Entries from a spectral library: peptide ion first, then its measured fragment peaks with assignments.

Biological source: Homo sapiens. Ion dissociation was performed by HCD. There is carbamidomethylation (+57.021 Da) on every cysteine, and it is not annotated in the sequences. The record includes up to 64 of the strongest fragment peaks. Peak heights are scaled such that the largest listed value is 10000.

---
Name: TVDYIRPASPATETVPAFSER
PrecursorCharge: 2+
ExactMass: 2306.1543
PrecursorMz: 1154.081
ms2:
  169.097: 667  # int(PA)
  173.129: 765  # a2+
  175.119: 3459  # y1+
  201.123: 766  # b2+
  217.083: 436  # int(SE)
  251.104: 479  # int(DY-CO)
  253.167: 456
  279.098: 704  # int(DY)
  316.151: 1945  # b3+
  316.167: 825  # int(PAF)
  364.153: 420  # int(FSE)
  374.169: 617  # y3-NH3+
  391.196: 673  # y3+
  411.261: 435
  416.179: 690
  434.189: 444
  435.191: 451  # int(AFSE)
  451.218: 961  # a4+
  479.213: 1184  # b4+
  531.258: 463
  532.244: 561  # int(PAFSE)
  538.265: 478  # y4+
  557.328: 1205
  574.289: 491  # b5-H2O+
  579.241: 1364
  597.251: 1112
  689.323: 1669  # y6-NH3+
  706.352: 2233  # y6+
  720.408: 584  # a6+
  748.399: 2271  # b6+
  805.427: 519  # y7+
  849.934: 503  # b16++
  850.432: 833  # b16++ 13C
  858.452: 557  # y16++
  877.422: 415
  906.470: 1117  # y8+
  987.517: 442  # y18-H2O++
  996.513: 10000  # y18++
  1003.535: 585  # b9+
  1004.537: 587  # b9+ 13C
  1046.024: 539
  1123.590: 487
  1131.602: 467
  1132.071: 4831
  1136.585: 694
  1139.098: 450
  1139.572: 820
  1140.091: 748
  1145.079: 1317  # parent-H2O++
  1145.580: 2846  # parent-NH3++
  1171.628: 419  # b11+
  1304.644: 1656  # y12+
  1391.704: 542  # y13+
  1392.711: 648  # y13+ 13C
  1401.725: 613  # b13+
  1463.736: 437
  1502.769: 686  # b14+
  1530.806: 415
  1559.770: 6242  # y15+
  1573.823: 1964  # a15+
  1575.852: 498
  1601.818: 1584  # b15+
  1603.852: 463
  1698.890: 641  # b16+
Reliability: very strong, 99%

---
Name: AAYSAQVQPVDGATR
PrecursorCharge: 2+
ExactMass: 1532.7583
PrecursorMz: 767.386
ms2:
  101.071: 851  # imm Q
  110.071: 1416
  115.087: 530  # a2+
  120.081: 583
  129.102: 1564
  131.070: 586
  136.076: 8462  # imm Y
  141.102: 431
  143.081: 645  # b2+
  147.113: 616
  159.076: 570  # int(SA)
  175.119: 2180  # y1+
  199.144: 313
  200.103: 972  # int(AQ)
  204.134: 679
  212.103: 820
  223.108: 662  # int(YS-CO)
  228.134: 630  # int(QV)
  233.091: 662  # int(YS-H2O)
  249.158: 496
  251.103: 1188  # int(YS)
  260.196: 482
  261.124: 543
  276.167: 314  # y2+
  277.155: 308
  283.139: 1964
  287.134: 1429  # int(SAQ)
  301.153: 321
  301.186: 1022
  304.128: 1152  # int(AYS-H2O)
  306.145: 1128  # b3+
  322.139: 516  # int(AYS)
  356.192: 316  # int(QVQ)
  367.198: 837
  375.167: 1168  # b4-H2O+
  386.202: 629  # int(SAQV)
  393.177: 1190  # b4+
  401.182: 620
  404.225: 5684  # y4+
  420.228: 806
  438.269: 668
  439.274: 722
  446.203: 723  # b5-H2O+
  450.199: 838  # int(YSAQ)
  464.214: 681  # b5+
  481.239: 536
  491.264: 1265
  508.221: 495
  519.251: 991  # y5+
  592.271: 789  # b6+
  655.353: 556
  691.332: 758
  698.342: 303  # y7-NH3+
  715.372: 10000  # y7+
  825.422: 1219  # y8-H2O+
  826.408: 2776  # y8-NH3+
  827.401: 725
  843.430: 5234  # y8+
  880.501: 300
  942.499: 5195  # y9+
  1053.526: 978  # y10-NH3+
  1070.557: 2778  # y10+
  1141.593: 1805  # y11+
  1228.626: 1284  # y12+
Reliability: very strong, 99%

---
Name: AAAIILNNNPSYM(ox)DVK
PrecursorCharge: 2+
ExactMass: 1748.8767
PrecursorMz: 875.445
ms2:
  120.080: 812
  129.102: 698  # y1-H2O+
  143.081: 2690  # b2+
  147.113: 1105  # y1+
  157.133: 1329  # int(AI-CO)
  169.097: 1390
  175.119: 707
  185.128: 917  # int(AI)
  199.180: 1102  # int(II-CO)
  214.118: 10000  # b3+
  227.175: 742  # int(II)
  229.092: 708  # int(NN)
  230.077: 1790
  246.181: 1051  # y2+
  256.165: 1792  # int(AAI)
  282.181: 649
  298.211: 1135  # int(AII)
  299.207: 5996  # a4+
  304.162: 479
  327.202: 9688  # b4+
  361.207: 642  # y3+
  369.249: 1545  # int(AAII)
  377.145: 693
  395.264: 713
  412.291: 1624  # a5+
  440.285: 2783  # b5+
  443.154: 661
  444.244: 599  # y4-CH4SO+
  456.219: 538  # int(LNNN)
  460.181: 1023
  478.192: 490
  495.191: 577  # int(PSYM(ox))
  508.242: 1733  # y4+
  514.192: 546
  531.218: 1338
  546.219: 633
  607.312: 615
  610.217: 1562  # int(PSYM(ox)D)
  645.285: 610
  671.306: 1131  # y5+
  709.285: 687  # int(PSYM(ox)DV)
  758.337: 641  # y6+
  791.392: 3127  # y7-CH4SO+
  837.378: 518  # y7-H2O+
  855.390: 5181  # y7+
  905.436: 872  # y8-CH4SO+
  969.430: 1256  # y8+
  1019.478: 883  # y9-CH4SO+
  1083.473: 1268  # y9+
  1087.499: 5640
  1088.503: 8643
  1133.519: 1876  # y10-CH4SO+
  1180.485: 699  # y10-NH3+
  1197.517: 1771  # y10+
  1200.587: 614
  1201.584: 1044
  1229.571: 479
  1246.606: 2319  # y11-CH4SO+
  1272.621: 918
  1293.583: 616  # y11-NH3+
  1310.602: 2045  # y11+
  1359.691: 1171  # y12-CH4SO+
  1360.673: 516
  1423.682: 1270  # y12+
Reliability: very strong, 99%